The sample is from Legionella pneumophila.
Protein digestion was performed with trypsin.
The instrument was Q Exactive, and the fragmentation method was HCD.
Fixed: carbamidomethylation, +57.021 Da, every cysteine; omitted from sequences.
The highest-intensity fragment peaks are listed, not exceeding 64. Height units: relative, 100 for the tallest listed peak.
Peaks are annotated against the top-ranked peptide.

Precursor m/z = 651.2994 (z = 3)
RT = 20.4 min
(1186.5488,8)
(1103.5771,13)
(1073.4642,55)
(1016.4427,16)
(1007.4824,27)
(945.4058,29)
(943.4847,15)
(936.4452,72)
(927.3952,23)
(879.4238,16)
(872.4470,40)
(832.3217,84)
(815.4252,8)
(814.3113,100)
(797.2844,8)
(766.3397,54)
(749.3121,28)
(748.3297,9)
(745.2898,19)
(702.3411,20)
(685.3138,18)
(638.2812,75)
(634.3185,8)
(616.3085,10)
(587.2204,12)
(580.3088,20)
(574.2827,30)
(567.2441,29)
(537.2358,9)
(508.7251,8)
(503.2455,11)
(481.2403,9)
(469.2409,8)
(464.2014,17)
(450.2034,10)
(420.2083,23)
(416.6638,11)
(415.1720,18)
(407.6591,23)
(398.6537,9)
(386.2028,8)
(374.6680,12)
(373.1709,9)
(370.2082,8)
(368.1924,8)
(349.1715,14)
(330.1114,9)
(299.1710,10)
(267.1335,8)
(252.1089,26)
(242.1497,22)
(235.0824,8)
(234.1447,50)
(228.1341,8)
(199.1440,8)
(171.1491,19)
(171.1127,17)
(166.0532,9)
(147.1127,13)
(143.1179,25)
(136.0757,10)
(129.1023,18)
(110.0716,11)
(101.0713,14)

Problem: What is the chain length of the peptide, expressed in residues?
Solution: 19 residues in total.

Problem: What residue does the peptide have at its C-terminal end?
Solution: Lysine (K)

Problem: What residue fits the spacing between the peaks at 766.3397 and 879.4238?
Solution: Between the peaks lies a gap of 113.0841, matching leucine or isoleucine (L/I), for which the residue mass is 113.0841.

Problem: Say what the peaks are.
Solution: y1 = 147.1127 | y2 = 234.1447 | y3 = 349.1715 | y4 = 420.2083 | y5 = 567.2441 | y6 = 638.2812 | y7 = 766.3397 | y8 = 879.4238 | y9 = 936.4452 | y10 = 1007.4824 | b2 = 252.1089 | b3 = 415.1720 | b5 = 587.2204 | b7 = 745.2898 | b8 = 832.3217 | b8^2+ = 416.6638 | b9 = 945.4058 | b10 = 1016.4427 | b10^2+ = 508.7251 | b11 = 1073.4642 | b11^2+ = 537.2358 | b12 = 1186.5488 | y1-18 = 129.1023 | y5-64 = 503.2455 | y6-64 = 574.2827 | y7-64 = 702.3411 | y7-18 = 748.3297 | y7-17 = 749.3121 | y7-18^2+ = 374.6680 | y8-64 = 815.4252 | y9-64 = 872.4470 | y10-64 = 943.4847 | b2-17 = 235.0824 | b8-18 = 814.3113 | b8-18^2+ = 407.6591 | b9-18 = 927.3952 | b9-18^2+ = 464.2014 | internal GL-28 = 143.1179 | internal GL = 171.1127 | internal LQ = 242.1497 | internal GLQ = 299.1710 | internal AGLQ = 370.2082 | imm Q = 101.0713 | imm H = 110.0716 | imm Y = 136.0757

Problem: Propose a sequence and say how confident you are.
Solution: NHYGDTGSLAGLQAM(ox)ADSK
Reliability: confident, 99%

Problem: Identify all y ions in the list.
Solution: y1, y2, y3, y4, y5, y6, y7, y8, y9 and y10.

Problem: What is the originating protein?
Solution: DotC (dotC, A0A128XJK1), residues 23 to 41.

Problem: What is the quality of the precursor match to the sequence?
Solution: Against the calculated m/z of 651.2987, the error is +1.1 ppm.

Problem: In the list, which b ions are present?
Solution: b2, b3, b5, b7, b8, b9, b10, b11 and b12.